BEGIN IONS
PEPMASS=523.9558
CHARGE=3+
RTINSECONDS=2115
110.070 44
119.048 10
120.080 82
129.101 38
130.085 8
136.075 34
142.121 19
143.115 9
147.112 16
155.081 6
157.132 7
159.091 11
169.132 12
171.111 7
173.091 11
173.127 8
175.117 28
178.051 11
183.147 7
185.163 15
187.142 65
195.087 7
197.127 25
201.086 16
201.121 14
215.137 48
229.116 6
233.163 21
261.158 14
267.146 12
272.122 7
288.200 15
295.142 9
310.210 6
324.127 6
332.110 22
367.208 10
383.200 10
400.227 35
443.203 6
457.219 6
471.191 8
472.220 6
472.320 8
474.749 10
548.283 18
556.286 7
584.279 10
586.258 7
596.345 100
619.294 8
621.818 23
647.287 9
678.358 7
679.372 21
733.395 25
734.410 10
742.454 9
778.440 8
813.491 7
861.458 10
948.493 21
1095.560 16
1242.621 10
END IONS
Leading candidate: ITIFFSQHPVPQR
Reliability: 99%
Alternatives: nothing close
Modified residues: none
Chemical formula: C74H112N20O18
Theoretical neutral mass: 1568.8463 Da
Precursor error: -0.5 ppm
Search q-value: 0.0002
Explained peaks: {"175.117": "y1 +R", "400.227": "y3 +PQ", "596.345": "y5 +PV", "367.208": "y6^2+ +H", "861.458": "y7 +Q", "948.493": "y8 +S", "474.749": "y8^2+", "1095.560": "y9 +F", "548.283": "y9^2+", "1242.621": "y10 +F", "621.818": "y10^2+", "678.358": "y11^2+ +I", "215.137": "b2 +IT", "383.200": "y3-17", "197.127": "b2-18", "310.210": "b3-18", "187.142": "a2", "233.163": "internal-IF-28", "261.158": "internal-IF", "267.146": "internal-FF-28", "295.142": "internal-FF", "110.070": "imm H", "120.080": "imm F"}

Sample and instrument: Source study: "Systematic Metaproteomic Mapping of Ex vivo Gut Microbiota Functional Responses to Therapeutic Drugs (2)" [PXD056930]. Proteolysis was carried out with trypsin. The instrument was Orbitrap Exploris 480, and the fragmentation method was HCD.